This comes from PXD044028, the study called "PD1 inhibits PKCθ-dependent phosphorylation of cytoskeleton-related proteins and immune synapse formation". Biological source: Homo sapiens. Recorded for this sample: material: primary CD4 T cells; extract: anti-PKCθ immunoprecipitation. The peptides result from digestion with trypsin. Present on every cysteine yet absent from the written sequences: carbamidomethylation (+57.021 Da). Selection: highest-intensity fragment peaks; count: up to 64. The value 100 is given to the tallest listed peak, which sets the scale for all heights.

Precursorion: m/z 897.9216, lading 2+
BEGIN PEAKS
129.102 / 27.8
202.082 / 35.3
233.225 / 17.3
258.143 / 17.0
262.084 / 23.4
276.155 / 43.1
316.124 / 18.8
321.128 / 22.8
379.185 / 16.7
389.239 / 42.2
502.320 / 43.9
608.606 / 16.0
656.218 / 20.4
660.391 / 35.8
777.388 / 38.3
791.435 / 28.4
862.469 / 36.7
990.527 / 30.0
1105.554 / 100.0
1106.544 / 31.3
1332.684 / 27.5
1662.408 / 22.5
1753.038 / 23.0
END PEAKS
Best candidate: SNNM[Oxidation]NLDQAMSALLEK, probability 99%
PTMs: oxidation on M4
Molecular formula: C72H123N21O28S2
Theoretical neutral mass: 1793.8288 Da
Explained intensity: 71%
Bonds covered: 11 of 15
Residues whose order the peaks leave open: S1-N2, N5-L6, S11-A12, E15-K16
Interpreted peaks: 1105.55: y10, 502.32: y4, 276.16: y2, 389.24: y3, 862.47: y8, 660.39: y6, 202.08: b2, 990.53: y9, 791.44: y7, 129.10: y1-H2O, 1332.68: y12, 262.08: int(NM[Oxidation]), 316.12: b3, 258.14: y2-H2O